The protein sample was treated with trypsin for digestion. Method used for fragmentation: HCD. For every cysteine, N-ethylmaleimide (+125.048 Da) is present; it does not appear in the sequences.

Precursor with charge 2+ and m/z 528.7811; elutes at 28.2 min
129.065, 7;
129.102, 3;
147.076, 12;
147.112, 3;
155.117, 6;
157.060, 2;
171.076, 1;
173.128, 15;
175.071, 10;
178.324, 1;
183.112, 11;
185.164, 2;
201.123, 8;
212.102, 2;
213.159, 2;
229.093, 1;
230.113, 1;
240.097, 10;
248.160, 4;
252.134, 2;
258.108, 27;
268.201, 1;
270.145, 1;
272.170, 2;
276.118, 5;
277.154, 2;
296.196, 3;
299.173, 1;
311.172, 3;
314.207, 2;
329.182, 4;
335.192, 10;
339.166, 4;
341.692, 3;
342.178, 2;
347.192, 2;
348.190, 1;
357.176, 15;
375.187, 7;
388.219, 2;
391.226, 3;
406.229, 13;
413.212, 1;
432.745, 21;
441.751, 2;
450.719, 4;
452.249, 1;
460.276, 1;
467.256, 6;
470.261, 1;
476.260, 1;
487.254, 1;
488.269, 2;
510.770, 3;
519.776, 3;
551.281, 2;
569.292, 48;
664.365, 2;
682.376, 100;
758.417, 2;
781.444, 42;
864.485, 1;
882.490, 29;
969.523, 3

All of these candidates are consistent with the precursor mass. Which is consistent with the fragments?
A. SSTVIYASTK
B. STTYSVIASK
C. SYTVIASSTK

The answer is A, SSTVIYASTK.

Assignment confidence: 0.99
Annotation: 682.38 [y6], 569.29 [y5], 781.44 [y7], 882.49 [y8], 258.11 [b3-H2O], 432.75 [y8-H2O++], 173.13 [internal-TV-CO], 357.18 [b4-H2O], 406.23 [y4], 147.08 [a2], 183.11 [internal-TV-H2O], 335.19 [y3], 175.07 [b2], 201.12 [internal-TV], 375.19 [b4], 276.12 [b3], 248.16 [y2], 519.78 [p-H2O++], 391.23 [y7++], 969.52 [y9], 147.11 [y1], 129.10 [y1-H2O], 341.69 [y6++], 296.20 [internal-TVI-H2O], 347.19 [a4], 664.37 [y6-H2O], 185.16 [internal-VI-CO], 277.15 [internal-IY], 441.75 [y8++], 157.06 [b2-H2O], 551.28 [y5-H2O], 213.16 [internal-VI], 314.21 [internal-TVI], 388.22 [y4-H2O], 488.27 [b5], 476.26 [y9-H2O++], 460.28 [a5], 864.49 [y8-H2O], 470.26 [b5-H2O], 348.19 [internal-IYA]